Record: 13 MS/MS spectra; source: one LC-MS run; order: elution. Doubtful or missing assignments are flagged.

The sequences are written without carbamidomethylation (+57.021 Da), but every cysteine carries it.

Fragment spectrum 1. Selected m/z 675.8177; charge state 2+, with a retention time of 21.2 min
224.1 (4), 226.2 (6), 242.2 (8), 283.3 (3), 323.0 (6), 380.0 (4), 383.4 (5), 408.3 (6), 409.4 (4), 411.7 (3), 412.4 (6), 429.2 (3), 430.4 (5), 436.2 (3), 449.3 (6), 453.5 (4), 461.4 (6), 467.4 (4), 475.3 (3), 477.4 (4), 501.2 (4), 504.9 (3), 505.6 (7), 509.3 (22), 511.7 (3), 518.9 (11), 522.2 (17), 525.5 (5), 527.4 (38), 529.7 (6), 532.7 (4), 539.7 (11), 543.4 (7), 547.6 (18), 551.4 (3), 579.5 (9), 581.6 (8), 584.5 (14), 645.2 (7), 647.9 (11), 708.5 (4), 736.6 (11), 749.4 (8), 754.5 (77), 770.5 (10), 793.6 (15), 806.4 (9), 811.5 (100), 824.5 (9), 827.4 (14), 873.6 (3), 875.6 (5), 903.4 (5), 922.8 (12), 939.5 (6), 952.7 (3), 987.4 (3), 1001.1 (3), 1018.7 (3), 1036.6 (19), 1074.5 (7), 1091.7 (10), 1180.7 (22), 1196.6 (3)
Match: GP(+15.99)SGPQGP(+15.99)GGPP(+15.99)GP(+15.99)K
Confidence: moderate
Alternatives: none
What each peak is:
242.2,y2-H2O
430.4,y4
509.3,y5-H2O
518.9,y11(2+)
522.2,b6-H2O
527.4,y5
547.6,y12(2+)
579.5,b7-H2O
584.5,y6
749.4,b9-H2O
754.5,y8
806.4,b10-H2O
811.5,y9
824.5,b10
939.5,y10
1036.6,y11
1074.5,b13-NH3
1091.7,b13
1180.7,y13

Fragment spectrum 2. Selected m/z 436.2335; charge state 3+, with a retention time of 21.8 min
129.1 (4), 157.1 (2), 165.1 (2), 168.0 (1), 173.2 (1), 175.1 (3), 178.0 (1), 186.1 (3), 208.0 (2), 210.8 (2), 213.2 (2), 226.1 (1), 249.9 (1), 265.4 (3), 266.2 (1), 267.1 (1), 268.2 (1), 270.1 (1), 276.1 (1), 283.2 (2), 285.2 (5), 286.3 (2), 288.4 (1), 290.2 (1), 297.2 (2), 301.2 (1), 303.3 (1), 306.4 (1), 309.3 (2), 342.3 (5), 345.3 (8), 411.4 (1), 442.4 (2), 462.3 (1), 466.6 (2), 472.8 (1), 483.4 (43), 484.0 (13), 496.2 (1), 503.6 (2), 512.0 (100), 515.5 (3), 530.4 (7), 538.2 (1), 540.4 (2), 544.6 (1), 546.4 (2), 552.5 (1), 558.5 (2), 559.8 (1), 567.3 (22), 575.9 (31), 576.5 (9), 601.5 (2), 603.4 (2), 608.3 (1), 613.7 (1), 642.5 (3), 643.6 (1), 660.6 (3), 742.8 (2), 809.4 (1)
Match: GVQGPP(+15.99)GPAGKP(+15.99)GR
Confidence: moderate
Alternatives: GVQGPPGP(+15.99)AGKP(+15.99)GR [very low]
Too few site-determining ions to place the modification firmly.
What each peak is, taking the likeliest candidate:
129.1,a2
175.1,y1
285.2,b3
342.3,b4
345.3,y3
483.4,y10(2+)
512.0,y11(2+)
530.4,y5
575.9,y12(2+)
601.5,y6

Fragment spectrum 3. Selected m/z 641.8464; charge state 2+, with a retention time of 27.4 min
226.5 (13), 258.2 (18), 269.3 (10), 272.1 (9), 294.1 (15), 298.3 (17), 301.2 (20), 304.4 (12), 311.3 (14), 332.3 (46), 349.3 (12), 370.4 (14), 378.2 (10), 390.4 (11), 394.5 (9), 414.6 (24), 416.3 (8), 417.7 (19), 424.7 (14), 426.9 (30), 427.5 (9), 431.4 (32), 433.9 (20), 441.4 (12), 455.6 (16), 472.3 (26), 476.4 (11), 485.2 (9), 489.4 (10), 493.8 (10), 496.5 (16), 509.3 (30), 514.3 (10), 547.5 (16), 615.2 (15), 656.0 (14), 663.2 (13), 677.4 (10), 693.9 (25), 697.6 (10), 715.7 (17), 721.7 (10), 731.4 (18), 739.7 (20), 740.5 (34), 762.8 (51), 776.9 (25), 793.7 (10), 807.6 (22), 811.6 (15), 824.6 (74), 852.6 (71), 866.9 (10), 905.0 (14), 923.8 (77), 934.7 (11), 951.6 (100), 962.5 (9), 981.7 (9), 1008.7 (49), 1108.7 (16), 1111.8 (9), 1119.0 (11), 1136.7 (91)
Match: RGNSGPP(+15.99)GIVGQK
Confidence: moderate
Alternatives: none
What each peak is:
258.2,y2-NH3
311.3,b3-NH3
332.3,y3
431.4,y4
472.3,b5
811.6,y8
852.6,b9
951.6,b10
1008.7,b11
1108.7,y12-H2O or a12
1136.7,b12

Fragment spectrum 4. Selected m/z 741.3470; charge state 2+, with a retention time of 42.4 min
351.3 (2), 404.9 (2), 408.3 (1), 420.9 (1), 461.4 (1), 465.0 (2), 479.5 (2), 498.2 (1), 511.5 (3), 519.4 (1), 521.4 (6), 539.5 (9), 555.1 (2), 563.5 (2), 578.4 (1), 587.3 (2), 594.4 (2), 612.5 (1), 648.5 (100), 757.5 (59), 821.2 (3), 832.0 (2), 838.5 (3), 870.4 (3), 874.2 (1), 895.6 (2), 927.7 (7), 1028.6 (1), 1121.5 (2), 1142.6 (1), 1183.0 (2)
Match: GEP(+15.99)GPTGLP(+15.99)GP(+15.99)P(+15.99)GER
Confidence: moderate
Alternatives: none
What each peak is:
648.5,y13(2+)
757.5,y7
838.5,b9
870.4,y8
895.6,b10
927.7,y9
1121.5,b12

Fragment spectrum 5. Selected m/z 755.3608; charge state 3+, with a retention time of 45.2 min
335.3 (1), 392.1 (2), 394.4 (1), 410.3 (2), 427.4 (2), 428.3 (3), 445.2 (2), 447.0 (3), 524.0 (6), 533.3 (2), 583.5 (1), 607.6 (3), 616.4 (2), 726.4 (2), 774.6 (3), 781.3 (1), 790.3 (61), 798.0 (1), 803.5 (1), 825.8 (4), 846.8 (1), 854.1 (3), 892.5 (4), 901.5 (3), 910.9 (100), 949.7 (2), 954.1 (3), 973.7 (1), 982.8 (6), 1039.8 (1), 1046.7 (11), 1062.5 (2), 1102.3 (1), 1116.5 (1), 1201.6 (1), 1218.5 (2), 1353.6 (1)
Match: GENGSP(+15.99)GAPGAP(+15.99)GHPGPP(+15.99)GPVGPAGK
Confidence: very low
Alternatives: none
What each peak is:
428.3,b5-NH3
447.0,y10(2+)
524.0,y12(2+)
790.3,y18(2+)
825.8,y19(2+)
854.1,y20(2+)
892.5,y10
901.5,y21-H2O(2+)
910.9,y21(2+)
954.1,y22(2+)
982.8,y23(2+)
1046.7,y12
1218.5,b14

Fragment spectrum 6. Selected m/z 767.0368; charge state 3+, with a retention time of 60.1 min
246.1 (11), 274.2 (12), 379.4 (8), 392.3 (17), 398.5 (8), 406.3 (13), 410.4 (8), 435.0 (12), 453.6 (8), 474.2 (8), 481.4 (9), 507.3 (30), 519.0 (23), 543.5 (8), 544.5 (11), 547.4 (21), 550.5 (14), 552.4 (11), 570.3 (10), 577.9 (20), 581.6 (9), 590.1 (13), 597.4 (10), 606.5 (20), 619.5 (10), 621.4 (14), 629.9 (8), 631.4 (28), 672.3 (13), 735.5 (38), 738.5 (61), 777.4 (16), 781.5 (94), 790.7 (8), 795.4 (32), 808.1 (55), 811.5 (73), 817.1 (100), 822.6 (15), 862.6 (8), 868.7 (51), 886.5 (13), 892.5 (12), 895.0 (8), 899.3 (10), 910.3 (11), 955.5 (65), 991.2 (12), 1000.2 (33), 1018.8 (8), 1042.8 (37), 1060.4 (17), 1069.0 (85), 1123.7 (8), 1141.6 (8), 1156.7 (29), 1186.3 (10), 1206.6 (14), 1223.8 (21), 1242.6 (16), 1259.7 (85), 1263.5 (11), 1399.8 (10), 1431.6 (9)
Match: GEGGPP(+15.99)GVAGPP(+15.99)GGSGPAGP(+15.99)P(+15.99)GPQGVK
Confidence: low
Alternatives: GEGGPP(+15.99)GVAGPP(+15.99)GGSGPAGPP(+15.99)GP(+15.99)QGVK [very low]
Too few site-determining ions to place the modification firmly.
What each peak is, taking the likeliest candidate:
246.1,y2
406.3,y8(2+)
435.0,y9(2+)
519.0,y11(2+)
547.4,y12(2+)
550.5,b7-H2O
619.5,y14(2+)
738.5,b9
777.4,b10-H2O
781.5,y18(2+)
795.4,b10
808.1,y19-H2O(2+)
811.5,y8
817.1,y19(2+)
868.7,y9
892.5,b11
895.0,y21(2+)
1000.2,y23(2+)
1018.8,b25-H2O(2+) or y11-H2O
1206.6,b15
1263.5,b16
1431.6,b18

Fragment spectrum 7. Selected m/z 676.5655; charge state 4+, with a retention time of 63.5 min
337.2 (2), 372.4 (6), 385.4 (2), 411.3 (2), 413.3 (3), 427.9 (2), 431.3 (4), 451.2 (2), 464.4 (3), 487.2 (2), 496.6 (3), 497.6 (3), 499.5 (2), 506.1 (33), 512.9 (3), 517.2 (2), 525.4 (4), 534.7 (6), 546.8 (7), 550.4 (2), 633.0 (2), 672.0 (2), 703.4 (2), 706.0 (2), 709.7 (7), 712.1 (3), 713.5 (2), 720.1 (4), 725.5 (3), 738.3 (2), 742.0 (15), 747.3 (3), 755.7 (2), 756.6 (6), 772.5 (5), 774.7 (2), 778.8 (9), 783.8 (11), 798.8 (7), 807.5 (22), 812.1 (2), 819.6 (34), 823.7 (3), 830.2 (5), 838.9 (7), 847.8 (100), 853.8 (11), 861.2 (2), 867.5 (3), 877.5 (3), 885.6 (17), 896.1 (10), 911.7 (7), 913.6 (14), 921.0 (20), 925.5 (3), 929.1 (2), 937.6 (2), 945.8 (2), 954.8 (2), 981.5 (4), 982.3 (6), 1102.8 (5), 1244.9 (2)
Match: GAP(+15.99)GDRGEP(+15.99)GPP(+15.99)GPAGFAGPP(+15.99)GADGQPGAK
Confidence: very low
Alternatives: none
What each peak is:
506.1,y11(2+)
672.0,y15(2+)
725.5,y8-H2O
783.8,b17(2+)
847.8,b19(2+)
896.1,b20(2+)
913.6,y10
1102.8,b25(2+)

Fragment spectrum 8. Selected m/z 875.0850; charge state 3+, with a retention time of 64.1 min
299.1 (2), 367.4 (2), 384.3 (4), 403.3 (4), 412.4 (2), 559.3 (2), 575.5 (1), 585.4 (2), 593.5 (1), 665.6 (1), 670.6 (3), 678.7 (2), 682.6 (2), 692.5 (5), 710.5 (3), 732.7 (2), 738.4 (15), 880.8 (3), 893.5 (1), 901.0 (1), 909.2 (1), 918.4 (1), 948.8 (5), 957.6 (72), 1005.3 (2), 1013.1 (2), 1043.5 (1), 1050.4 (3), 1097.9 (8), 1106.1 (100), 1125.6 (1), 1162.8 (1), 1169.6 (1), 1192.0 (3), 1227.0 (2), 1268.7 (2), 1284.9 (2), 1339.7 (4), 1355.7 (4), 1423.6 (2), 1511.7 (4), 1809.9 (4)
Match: GLAGLP(+15.99)GQP(+15.99)GPP(+15.99)GHP(+15.99)GPPGEP(+15.99)GTDGAAGK
Confidence: very low
Alternatives: GLAGLP(+15.99)GQP(+15.99)GPP(+15.99)GHPGPP(+15.99)GEP(+15.99)GTDGAAGK [very low]
Too few site-determining ions to place the modification firmly.
What each peak is, taking the likeliest candidate:
384.3,a5
403.3,y5
412.4,b5
670.6,y15(2+)
682.6,a8
692.5,b8-H2O
710.5,b8
738.4,y24(3+)
880.8,b10
948.8,y21-H2O(2+)
957.6,y21(2+)
1050.4,y23(2+)
1097.9,y24-H2O(2+)
1106.1,y24(2+)
1192.0,y26(2+)
1339.7,y15

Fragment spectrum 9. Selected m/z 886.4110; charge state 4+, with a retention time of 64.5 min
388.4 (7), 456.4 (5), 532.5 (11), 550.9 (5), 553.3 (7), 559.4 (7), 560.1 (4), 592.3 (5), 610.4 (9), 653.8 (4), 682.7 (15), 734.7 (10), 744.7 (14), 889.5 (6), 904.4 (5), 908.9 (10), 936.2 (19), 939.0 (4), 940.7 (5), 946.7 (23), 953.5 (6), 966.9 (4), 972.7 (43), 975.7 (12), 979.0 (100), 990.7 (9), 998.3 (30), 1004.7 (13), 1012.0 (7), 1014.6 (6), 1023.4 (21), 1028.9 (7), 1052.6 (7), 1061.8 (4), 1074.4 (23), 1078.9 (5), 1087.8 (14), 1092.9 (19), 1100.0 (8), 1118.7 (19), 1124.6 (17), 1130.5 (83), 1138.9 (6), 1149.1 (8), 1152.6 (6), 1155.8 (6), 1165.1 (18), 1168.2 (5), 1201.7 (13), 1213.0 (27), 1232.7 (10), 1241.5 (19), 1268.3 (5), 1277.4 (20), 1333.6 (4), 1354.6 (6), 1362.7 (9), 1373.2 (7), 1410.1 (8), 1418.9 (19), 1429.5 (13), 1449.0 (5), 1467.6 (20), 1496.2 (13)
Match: GPP(+15.99)GPMGPP(+15.99)GLAGPPGESGREGAP(+15.99)GAEGSP(+15.99)GRDGSP(+15.99)GAK
Confidence: low
Alternatives: none
What each peak is:
388.4,y4
553.3,b6
559.4,y12(2+)
592.3,b7-H2O
610.4,b7
744.7,y24(3+) or y16(2+)
979.0,y32(3+) or y21(2+)
990.7,b11
1004.7,b33(3+)
1023.4,y22(2+) or b34(3+)
1087.8,y23(2+)
1118.7,b13
1130.5,y37(3+)
1149.1,b26(2+)
1213.0,y26(2+)
1232.7,y27-H2O(2+)
1241.5,y27(2+)
1268.3,y28-H2O(2+)
1277.4,y28(2+)
1418.9,y31(2+)
1467.6,y32(2+)

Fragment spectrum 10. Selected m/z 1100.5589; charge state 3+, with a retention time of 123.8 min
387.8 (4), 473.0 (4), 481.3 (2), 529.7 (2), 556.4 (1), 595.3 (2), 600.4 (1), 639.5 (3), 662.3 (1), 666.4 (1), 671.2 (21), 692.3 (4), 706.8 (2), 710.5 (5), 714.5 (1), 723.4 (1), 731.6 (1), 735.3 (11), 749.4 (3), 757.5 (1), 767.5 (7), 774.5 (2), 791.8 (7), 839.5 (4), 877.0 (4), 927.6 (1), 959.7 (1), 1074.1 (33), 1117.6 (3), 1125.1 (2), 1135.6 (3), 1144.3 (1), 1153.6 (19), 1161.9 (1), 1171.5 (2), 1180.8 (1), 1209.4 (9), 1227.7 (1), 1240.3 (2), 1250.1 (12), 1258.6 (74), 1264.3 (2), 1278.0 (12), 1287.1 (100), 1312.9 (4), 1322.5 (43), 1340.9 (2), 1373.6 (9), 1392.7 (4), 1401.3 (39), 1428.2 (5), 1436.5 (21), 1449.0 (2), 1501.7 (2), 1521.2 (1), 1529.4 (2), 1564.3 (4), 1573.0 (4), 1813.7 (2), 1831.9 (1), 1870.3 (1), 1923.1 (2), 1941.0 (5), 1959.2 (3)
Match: GPSGEAGTAGPP(+15.99)GTP(+15.99)GPQGLLGAP(+15.99)GILGLP(+15.99)GSRGER
Confidence: moderate
Alternatives: none
What each peak is:
387.8,y7(2+)
473.0,y9(2+)
671.2,y13(2+)
735.3,y15(2+)
767.5,b10-H2O
774.5,y7
791.8,y16(2+)
1074.1,y22(2+)
1125.1,y23(2+)
1135.6,b14-H2O
1209.4,y25(2+)
1250.1,y26-NH3(2+)
1258.6,y26(2+)
1278.0,y27-H2O(2+) or y27-NH3(2+)
1287.1,y27(2+)
1322.5,y28(2+)
1401.3,y30(2+)
1436.5,y31(2+)
1501.7,y32(2+)
1564.3,y34-H2O(2+)
1831.9,b21

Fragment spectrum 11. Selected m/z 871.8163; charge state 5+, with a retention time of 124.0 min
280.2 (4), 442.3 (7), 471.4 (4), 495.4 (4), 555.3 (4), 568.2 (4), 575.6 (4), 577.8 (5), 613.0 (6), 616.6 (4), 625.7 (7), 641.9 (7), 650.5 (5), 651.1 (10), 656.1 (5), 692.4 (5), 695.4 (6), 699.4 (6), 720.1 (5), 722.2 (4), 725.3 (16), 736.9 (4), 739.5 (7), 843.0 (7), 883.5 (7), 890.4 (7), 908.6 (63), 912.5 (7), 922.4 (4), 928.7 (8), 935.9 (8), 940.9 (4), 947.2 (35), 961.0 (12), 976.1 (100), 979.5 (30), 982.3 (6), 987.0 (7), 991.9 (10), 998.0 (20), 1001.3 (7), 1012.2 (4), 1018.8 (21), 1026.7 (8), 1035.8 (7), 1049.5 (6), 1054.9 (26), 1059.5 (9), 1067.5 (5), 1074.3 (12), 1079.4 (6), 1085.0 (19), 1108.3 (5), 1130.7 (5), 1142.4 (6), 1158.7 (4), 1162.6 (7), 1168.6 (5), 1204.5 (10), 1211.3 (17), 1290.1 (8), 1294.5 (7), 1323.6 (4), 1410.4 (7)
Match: not identified

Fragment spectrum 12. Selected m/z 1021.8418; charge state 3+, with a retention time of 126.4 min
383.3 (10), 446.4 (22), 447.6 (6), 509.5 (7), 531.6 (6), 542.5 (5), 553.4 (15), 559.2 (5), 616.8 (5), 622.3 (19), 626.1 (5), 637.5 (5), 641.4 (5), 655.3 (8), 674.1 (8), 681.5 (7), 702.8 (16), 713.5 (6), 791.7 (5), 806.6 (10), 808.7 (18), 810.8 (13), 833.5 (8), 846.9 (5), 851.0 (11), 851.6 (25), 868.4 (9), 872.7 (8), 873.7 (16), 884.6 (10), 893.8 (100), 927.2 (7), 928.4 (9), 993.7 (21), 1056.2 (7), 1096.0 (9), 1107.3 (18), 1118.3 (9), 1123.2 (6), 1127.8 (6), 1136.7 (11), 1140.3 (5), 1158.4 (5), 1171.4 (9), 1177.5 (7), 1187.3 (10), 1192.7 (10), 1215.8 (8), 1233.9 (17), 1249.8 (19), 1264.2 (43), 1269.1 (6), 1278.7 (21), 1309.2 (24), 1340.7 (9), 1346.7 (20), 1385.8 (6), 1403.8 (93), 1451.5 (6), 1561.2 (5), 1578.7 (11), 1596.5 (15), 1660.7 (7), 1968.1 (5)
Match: GIP(+15.99)GPVGEQGLP(+15.99)GSP(+15.99)GPDGPP(+15.99)GPMGPP(+15.99)GLPGLK
Confidence: very low
Alternatives: GIP(+15.99)GPVGEQGLP(+15.99)GSP(+15.99)GPDGPP(+15.99)GPMGPPGLP(+15.99)GLK [very low]; GIP(+15.99)GPVGEQGLP(+15.99)GSP(+15.99)GPDGPP(+15.99)GPMGP(+15.99)PGLPGLK [very low]
Too few site-determining ions to place the modification firmly.
What each peak is, taking the likeliest candidate:
674.1,y14(2+)
808.7,y17(2+)
833.5,b9-H2O
851.6,y9
884.6,y19-H2O(2+)
893.8,y19(2+)
1107.3,y24(2+) or b24(2+)
1136.7,y12
1171.4,y25(2+)
1249.8,y13
1264.2,y27(2+)
1269.1,b28(2+)
1278.7,b14
1346.7,y14
1385.8,y15-H2O
1403.8,y15

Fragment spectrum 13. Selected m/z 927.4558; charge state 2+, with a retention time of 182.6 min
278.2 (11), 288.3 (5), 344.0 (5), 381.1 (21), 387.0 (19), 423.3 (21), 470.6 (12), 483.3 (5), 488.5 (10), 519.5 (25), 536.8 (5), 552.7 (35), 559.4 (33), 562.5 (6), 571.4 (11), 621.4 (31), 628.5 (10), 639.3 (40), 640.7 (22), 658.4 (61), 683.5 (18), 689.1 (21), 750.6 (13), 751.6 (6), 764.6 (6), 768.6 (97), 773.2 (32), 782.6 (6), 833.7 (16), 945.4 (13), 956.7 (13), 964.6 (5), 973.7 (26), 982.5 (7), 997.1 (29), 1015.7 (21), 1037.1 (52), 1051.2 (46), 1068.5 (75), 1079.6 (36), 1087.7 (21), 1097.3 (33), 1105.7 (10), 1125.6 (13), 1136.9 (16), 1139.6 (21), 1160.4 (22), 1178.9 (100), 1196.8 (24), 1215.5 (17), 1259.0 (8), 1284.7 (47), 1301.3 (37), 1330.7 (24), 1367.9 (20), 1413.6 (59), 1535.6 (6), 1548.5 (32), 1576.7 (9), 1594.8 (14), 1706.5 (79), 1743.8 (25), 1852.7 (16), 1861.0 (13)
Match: (+43.01)-EVSEAVVDTLESEYLK
Confidence: high
Alternatives: none
Backbone bonds with an ion: 10 of 15
Protein: Basement membrane-specific heparan sulfate proteoglycan core protein (HSPG2, P98160)
Residues: 110-125
What each peak is:
423.3,y3
470.6,b4-H2O
488.5,b4
552.7,y4
559.4,b5
639.3,y5
658.4,b6
750.6,y6-H2O
768.6,y6
964.6,y8-H2O
973.7,b9
982.5,y8
1196.8,y10
1215.5,b11
1284.7,b12-H2O
1594.8,b14

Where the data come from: This sample is of Homo sapiens origin. Sample conditions: material: ovary; clinical group: healthy; extract: ECM-enriched fraction. Peptides were produced with trypsin as the protease. Measurements were performed with Q Exactive as the instrument. Fragment tolerance: 0.5 m/z.